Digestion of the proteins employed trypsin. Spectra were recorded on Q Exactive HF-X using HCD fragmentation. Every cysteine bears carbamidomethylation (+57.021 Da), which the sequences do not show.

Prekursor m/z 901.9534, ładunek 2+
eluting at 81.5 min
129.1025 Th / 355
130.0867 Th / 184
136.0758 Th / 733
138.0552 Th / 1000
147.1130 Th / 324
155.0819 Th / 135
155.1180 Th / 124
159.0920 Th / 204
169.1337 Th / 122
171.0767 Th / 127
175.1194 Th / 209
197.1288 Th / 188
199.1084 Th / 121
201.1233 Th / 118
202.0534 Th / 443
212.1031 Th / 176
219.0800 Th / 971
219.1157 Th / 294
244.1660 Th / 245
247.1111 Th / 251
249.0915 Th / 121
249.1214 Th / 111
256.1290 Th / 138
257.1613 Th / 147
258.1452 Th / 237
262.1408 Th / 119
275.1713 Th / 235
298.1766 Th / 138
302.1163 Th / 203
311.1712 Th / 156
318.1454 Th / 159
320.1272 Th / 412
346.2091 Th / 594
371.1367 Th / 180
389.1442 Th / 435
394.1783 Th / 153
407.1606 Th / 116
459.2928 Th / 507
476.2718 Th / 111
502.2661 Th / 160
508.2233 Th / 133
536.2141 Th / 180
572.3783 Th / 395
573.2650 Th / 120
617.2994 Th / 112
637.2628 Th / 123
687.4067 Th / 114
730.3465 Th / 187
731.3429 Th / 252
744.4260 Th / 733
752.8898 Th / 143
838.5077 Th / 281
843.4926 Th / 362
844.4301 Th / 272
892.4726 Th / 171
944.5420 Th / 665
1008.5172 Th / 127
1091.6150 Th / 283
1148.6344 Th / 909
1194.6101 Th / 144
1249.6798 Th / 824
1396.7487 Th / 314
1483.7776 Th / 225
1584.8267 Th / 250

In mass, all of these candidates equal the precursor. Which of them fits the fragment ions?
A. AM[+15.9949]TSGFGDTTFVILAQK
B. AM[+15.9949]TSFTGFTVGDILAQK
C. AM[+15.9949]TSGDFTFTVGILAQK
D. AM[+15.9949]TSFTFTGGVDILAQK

AM[+15.9949]TSFTGFTVGDILAQK (B).

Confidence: very strong
Fragment annotation: 147.1130 [y(1)+ +K]; 275.1713 [y(2)+ +Q]; 346.2091 [y(3)+ +A]; 459.2928 [y(4)+ +L]; 572.3783 [y(5)+ +I]; 687.4067 [y(6)+ +D]; 744.4260 [y(7)+ +G]; 843.4926 [y(8)+ +V]; 944.5420 [y(9)+ +T]; 1091.6150 [y(10)+ +F]; 1148.6344 [y(11)+ +G]; 1249.6798 [y(12)+ +T]; 1396.7487 [y(13)+ +F]; 1483.7776 [y(14)+ +S]; 1584.8267 [y(15)+ +T]; 219.0800 [b(2)+ +AM[+15.9949]]; 320.1272 [b(3)+ +T]; 407.1606 [b(4)+ +S]; 129.1025 [y(1)-H2O+]; 130.0867 [y(1)-NH3+]; 257.1613 [y(2)-H2O+]; 258.1452 [y(2)-NH3+]; 155.0819 [b(2)-CH4SO+]; 256.1290 [b(3)-CH4SO+]; 302.1163 [b(3)-H2O+]; 536.2141 [b(5)-H2O+]; 637.2628 [b(6)-H2O+]; 201.1233 [internal-TV]; 249.0915 [internal-M[+15.9949]T]; 249.1214 [internal-FT]